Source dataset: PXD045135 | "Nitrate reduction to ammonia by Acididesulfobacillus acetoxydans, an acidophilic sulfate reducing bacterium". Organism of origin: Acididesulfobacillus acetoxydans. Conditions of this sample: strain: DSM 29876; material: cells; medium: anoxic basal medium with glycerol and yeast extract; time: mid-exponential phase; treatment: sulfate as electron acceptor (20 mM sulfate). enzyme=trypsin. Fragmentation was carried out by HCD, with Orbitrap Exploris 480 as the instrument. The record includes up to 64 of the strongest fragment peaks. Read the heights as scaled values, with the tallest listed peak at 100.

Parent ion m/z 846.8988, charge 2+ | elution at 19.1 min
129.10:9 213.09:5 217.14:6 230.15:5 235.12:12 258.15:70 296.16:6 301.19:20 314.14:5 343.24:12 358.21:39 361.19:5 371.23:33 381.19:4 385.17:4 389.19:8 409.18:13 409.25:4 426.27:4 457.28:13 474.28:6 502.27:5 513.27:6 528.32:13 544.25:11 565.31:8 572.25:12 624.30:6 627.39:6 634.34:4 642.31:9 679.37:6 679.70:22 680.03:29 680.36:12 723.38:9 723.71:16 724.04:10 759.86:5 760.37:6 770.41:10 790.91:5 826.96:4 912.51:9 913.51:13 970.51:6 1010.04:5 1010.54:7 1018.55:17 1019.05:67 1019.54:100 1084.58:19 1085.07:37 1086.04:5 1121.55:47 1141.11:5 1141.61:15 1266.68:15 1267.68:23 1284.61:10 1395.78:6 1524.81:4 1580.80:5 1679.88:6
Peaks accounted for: 565.31 is y5; 1121.55 is y11; 1284.61 is y12; 759.86 is y14(2+); 409.18 is b4; 572.25 is b5; 381.19 is a4; 544.25 is a5; 760.37 is y14(2+)+i
Putative IDs:
#1 SSPHYPAAAMDGYAVR, probable
Modified residues: none | Precursor error: +6.2 ppm | Share of listed intensity explained: 13% | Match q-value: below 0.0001 | Observed mass: 1691.783 Da | Order not shown by the fragments: P3-H4, P6-D11, G12-R16
Probably mixed in: SGIIMPDTAKEKPQEGEVVAVGPGK [z=3] - 258.15 is b3; 301.19 is y3; 358.21 is y4; 371.23 is b4; 457.28 is y5; 502.27 is b5; 528.32 is y6; 627.39 is y7; 1266.68 is y13